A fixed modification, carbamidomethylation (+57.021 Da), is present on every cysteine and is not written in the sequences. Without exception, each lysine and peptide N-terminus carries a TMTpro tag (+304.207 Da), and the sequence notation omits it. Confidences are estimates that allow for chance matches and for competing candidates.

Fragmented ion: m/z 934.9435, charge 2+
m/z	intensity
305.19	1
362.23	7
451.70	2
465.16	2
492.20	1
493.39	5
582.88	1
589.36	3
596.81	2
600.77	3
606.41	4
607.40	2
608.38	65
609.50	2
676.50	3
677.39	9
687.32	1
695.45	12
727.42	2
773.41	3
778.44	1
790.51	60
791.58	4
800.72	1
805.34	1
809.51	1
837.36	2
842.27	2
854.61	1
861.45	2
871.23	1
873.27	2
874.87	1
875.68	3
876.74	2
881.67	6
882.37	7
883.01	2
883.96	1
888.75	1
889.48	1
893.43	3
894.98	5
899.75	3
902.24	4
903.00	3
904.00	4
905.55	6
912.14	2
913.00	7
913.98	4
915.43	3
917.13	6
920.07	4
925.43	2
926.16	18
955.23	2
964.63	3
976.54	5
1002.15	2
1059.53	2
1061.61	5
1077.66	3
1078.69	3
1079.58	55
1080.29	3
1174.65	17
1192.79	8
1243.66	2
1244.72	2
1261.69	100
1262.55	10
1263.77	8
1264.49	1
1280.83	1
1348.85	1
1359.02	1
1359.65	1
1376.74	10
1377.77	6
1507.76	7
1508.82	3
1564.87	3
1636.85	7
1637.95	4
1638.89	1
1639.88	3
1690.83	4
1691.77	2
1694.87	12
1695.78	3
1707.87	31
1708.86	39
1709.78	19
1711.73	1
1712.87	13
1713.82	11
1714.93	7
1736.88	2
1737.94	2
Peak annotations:
mz,ion
606.41,y5
790.51,y7
905.55,y8
976.54,y9
1077.66,y10
1174.65,y11
1261.69,y12
1376.74,y13
1507.76,y14
362.23,b1
493.39,b2
608.38,b3
695.45,b4
893.43,b6
964.63,b7
1079.58,b8
1192.79,b9
1263.77,b10
1377.77,b11
1508.82,b12
1694.87,b14
589.36,y5-NH3
773.41,y7-NH3
1244.72,y12-NH3
1061.61,b8-H2O
677.39,y6 or b4-H2O
926.16,p-H2O++
607.40,y5 13C
609.50,b3 13C
791.58,y7 13C
1262.55,y12 13C
1695.78,b14 13C
Interpretation: GMDSPTADIANMGER (prob. 0.99)
Modified residues: only the fixed ones
Calculated mass: 1867.8729 Da
Bond coverage: 13 of 14
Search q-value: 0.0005
Protein match: Probable cytosol aminopeptidase (pepA, A0A5P2BC10)
Organism: Streptomyces venezuelae
Precursor neutral mass: 1867.872 Da
Residues whose order the peaks leave open: G13-E14

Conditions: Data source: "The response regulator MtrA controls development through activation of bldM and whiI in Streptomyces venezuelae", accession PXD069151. Taxonomy: Streptomyces venezuelae. Experimental condition: strain: NRRL B-65442; material: mycelium from agar colonies; time: 5 days; mixed channels: wild type and mtrA deletion, each on MYM agar and R2YE agar; genome: NZ_CP018074.1. The enzyme used for digestion was trypsin. Mass spectrometer: Orbitrap Eclipse. Fragmentation method: CID. Expect fragment mass errors of up to 0.5 m/z.